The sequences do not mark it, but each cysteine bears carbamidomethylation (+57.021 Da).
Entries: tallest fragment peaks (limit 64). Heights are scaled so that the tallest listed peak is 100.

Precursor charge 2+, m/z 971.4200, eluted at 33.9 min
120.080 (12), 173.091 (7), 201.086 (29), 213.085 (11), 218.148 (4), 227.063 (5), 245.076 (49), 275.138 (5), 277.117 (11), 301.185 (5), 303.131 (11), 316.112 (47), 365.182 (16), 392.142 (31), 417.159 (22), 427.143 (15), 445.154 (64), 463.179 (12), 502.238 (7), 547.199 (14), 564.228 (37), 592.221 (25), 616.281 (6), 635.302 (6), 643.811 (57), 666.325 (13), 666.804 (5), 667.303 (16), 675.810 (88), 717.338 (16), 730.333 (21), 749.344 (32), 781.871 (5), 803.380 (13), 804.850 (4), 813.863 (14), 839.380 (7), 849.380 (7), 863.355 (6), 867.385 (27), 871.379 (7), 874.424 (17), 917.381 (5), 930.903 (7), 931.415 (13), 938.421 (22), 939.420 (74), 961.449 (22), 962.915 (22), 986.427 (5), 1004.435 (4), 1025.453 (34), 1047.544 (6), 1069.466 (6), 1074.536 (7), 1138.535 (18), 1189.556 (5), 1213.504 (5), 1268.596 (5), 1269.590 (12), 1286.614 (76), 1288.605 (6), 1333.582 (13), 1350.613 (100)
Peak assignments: imm F (120.080) | a2 (173.091) | b2 (201.086) | internal PD (213.085) | y2 (218.148) | internal ED-H2O (227.063) | internal ED (245.076) | internal EF (277.117) | y3-CH4SO (301.185) | b3 (316.112) | y3 (365.182) | internal DEF (392.142) | a4 (417.159) | b4-H2O (427.143) | b4 (445.154) | y4 (502.238) | a5 (564.228) | b5 (592.221) | y5 (616.281) | y12-CH4SO²⁺ (643.811) | y6-CH4SO (666.325) | y12-H2O²⁺ (666.804) | y12-NH3²⁺ (667.303) | y12²⁺ (675.810) | y13²⁺ (749.344) | y14-CH4SO²⁺ (781.871) | y14²⁺ (813.863) | y15-CH4SO²⁺ (839.380) | y7 (867.385) | y15²⁺ (871.379) | y8-CH4SO (874.424) | b8 (917.381) | y8 (938.421) | precursor-CH4SO²⁺ (939.420) | y9-CH4SO (961.449) | y9 (1025.453) | y10-CH4SO (1074.536) | y10 (1138.535) | y11-CH4SO (1189.556) | y12-CH4SO (1286.614) | y12-NH3 (1333.582) | y12 (1350.613)
Peptide call: AEDEFPDLSAHNNHM(ox)AK (very high)
Calculated mass: 1940.8323 Da | Precursor error: -3.5 ppm | Matched intensity: 84% | Bond coverage: 12 of 16 | From protein: Creatine kinase B-type (CKB, P12277) | Position in protein: 16-32

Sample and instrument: The sample is from Homo sapiens. MS/MS fragmentation: HCD.